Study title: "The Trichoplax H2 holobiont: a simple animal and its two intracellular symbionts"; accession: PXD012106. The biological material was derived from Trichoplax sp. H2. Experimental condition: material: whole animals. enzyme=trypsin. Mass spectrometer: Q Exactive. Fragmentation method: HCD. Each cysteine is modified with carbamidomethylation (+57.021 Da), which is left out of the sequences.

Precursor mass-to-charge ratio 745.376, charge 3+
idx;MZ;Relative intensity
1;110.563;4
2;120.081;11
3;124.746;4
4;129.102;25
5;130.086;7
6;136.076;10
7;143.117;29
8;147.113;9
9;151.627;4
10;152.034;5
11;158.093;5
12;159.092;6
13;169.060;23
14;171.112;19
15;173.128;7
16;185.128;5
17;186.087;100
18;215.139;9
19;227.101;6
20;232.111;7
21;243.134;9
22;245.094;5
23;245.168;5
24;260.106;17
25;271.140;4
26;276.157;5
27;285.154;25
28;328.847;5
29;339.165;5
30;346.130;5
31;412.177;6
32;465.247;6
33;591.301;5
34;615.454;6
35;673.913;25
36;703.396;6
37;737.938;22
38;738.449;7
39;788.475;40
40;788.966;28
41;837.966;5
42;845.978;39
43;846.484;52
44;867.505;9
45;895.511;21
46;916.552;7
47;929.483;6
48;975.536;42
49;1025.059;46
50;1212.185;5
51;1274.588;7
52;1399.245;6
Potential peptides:
* GIANTFIDKEESPEISNIEK, good
Calculated monoisotopic mass: 2233.1114 Da
Intensity explained: 18%
Cleavages seen: 6 of 19
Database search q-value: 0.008
Protein match: Thioredoxin domain-containing protein (TRIADDRAFT_60230, B3S7N1)
Position in protein: 765-784
Neutral mass: 2233.106 Da
Annotated peaks: 120.081 -> Imm-F; 129.102 -> y1-H2O; 130.086 -> y1-NH3; 143.117 -> a2; 147.113 -> y1; 171.112 -> b2; 276.157 -> y2; 339.165 -> b4-NH3; 465.247 -> y8++; 703.396 -> y6; 929.483 -> y8; 1274.588 -> y11